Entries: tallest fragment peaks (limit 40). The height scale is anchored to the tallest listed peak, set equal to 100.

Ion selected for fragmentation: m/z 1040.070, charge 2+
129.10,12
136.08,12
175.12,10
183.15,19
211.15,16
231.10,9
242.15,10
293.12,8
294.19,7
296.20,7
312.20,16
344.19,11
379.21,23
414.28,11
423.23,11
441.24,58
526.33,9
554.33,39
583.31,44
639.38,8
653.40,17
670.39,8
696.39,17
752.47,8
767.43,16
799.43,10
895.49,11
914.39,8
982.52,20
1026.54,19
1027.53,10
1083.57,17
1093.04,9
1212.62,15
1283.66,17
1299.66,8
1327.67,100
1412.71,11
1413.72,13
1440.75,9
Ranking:
1) VVPITEIPADW(ox)EALDIGPK (confidence 35%)
Interpreted peaks:
129.10,12 y1-H2O
136.08,12 unknown
175.12,10 unknown
183.15,19 unknown
211.15,16 unknown
231.10,9 unknown
242.15,10 unknown
293.12,8 unknown
294.19,7 internal PIT-H2O
296.20,7 b3
312.20,16 internal PIT
344.19,11 internal ITE
379.21,23 unknown
414.28,11 y4
423.23,11 unknown
441.24,58 internal PITE
526.33,9 unknown
554.33,39 internal PITEI
583.31,44 unknown
639.38,8 b6
653.40,17 unknown
670.39,8 unknown
696.39,17 unknown
752.47,8 b7
767.43,16 unknown
799.43,10 unknown
895.49,11 unknown
914.39,8 unknown
982.52,20 unknown
1026.54,19 y9-H2O
1027.53,10 y9-NH3
1083.57,17 unknown
1093.04,9 unknown
1212.62,15 y11-H2O
1283.66,17 unknown
1299.66,8 unknown
1327.67,100 y12
1412.71,11 unknown
1413.72,13 unknown
1440.75,9 y13

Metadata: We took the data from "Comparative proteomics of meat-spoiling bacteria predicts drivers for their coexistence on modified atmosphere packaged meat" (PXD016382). Sample details: material: bacterial cells; medium: meat simulation medium; time: exponential growth phase. The digest was prepared with trypsin. Instrument: Q Exactive HF-X, HCD.